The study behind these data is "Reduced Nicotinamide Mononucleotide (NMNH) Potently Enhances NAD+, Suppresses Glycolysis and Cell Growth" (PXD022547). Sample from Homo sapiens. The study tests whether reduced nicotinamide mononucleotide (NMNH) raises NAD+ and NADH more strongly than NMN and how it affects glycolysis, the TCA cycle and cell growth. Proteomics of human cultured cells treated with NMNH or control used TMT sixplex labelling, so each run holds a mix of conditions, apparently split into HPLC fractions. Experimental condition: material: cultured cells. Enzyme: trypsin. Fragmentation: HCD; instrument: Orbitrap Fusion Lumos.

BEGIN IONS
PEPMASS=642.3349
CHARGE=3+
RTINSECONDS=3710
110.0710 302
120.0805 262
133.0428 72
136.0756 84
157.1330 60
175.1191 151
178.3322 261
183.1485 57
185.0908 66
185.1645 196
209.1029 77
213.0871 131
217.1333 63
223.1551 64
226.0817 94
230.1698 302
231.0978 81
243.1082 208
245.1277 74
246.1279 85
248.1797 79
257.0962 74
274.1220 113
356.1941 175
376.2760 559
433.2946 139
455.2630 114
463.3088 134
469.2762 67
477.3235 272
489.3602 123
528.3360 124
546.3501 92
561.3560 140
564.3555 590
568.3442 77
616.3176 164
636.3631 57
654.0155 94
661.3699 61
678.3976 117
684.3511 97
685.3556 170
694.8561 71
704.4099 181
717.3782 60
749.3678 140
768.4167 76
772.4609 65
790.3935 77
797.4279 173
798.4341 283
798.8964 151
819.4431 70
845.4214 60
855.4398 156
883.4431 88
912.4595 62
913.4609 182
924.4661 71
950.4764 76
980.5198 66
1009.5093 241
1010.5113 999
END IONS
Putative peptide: VINQILTEMDGM[Oxidation]STK[TMT6plex] (secure)
Elemental formula: C78[13C]4H142N19[15N]O28S2
Mass error: -1.0 ppm
Intensity explained: 32%
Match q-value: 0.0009
Source protein: Transitional endoplasmic reticulum ATPase (VCP, P55072)
Protein positions: 600-614
Fragment annotation: {"a2": 185.16, "tag ion": 230.17, "y4²⁺": 356.19, "y1": 376.28, "b4": 455.26, "int(INQI)": 469.28, "y2": 477.32, "y3-H2O": 546.35, "y3": 564.36, "b5": 568.34, "y5-CH4SO": 704.41, "y5": 768.42, "y6-CH4SO": 819.44, "y6": 883.44, "y14²⁺": 913.46, "y7-CH4SO": 950.48}